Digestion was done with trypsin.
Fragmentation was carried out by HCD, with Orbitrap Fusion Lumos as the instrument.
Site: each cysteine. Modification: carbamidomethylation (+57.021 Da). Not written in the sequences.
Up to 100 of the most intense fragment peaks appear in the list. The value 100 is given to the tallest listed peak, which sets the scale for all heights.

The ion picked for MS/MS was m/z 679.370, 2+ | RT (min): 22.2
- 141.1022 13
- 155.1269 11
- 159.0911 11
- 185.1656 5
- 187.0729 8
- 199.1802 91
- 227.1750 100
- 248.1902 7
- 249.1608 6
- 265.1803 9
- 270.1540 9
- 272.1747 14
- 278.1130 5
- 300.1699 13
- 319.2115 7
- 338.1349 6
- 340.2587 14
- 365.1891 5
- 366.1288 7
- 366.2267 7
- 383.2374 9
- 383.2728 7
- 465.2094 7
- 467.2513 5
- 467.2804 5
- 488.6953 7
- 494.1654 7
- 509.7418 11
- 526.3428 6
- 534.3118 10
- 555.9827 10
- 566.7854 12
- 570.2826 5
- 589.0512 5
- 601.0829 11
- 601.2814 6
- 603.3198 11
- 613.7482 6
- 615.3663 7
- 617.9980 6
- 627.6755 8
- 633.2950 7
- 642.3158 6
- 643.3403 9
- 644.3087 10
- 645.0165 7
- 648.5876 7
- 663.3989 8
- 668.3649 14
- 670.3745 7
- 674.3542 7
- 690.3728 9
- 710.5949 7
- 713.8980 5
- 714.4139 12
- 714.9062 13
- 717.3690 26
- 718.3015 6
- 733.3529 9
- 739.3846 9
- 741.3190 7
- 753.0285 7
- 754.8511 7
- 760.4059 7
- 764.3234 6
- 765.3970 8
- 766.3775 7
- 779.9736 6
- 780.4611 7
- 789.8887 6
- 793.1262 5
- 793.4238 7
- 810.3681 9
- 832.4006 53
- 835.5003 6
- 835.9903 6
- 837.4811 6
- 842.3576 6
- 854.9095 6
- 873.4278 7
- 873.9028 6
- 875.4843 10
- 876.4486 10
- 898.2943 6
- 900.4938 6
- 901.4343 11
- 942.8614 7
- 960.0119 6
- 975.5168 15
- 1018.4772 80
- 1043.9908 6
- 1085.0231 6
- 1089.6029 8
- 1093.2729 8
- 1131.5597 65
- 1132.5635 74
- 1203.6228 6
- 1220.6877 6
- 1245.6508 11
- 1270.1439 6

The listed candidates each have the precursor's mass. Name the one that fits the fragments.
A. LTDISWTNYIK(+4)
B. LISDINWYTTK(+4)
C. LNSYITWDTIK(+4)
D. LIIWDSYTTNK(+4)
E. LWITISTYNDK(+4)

D, sequence LIIWDSYTTNK(+4). In terms of matched b and y ions, the counts are 0 for A, 2 for B, 0 for C, 11 for D and 3 for E.

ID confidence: 99%
Fragment assignments: 265.1803 -> y(2) | 366.2267 -> y(3) | 467.2804 -> y(4) | 717.3690 -> y(6) | 832.4006 -> y(7) | 1018.4772 -> y(8) | 509.7418 -> y(8)^2+ | 1131.5597 -> y(9) | 227.1750 -> b(2) | 340.2587 -> b(3) | 526.3428 -> b(4) | 199.1802 -> a(2) | 366.1288 -> int(DSY) | 159.0911 -> imm. W | 1132.5635 -> y(9) isotope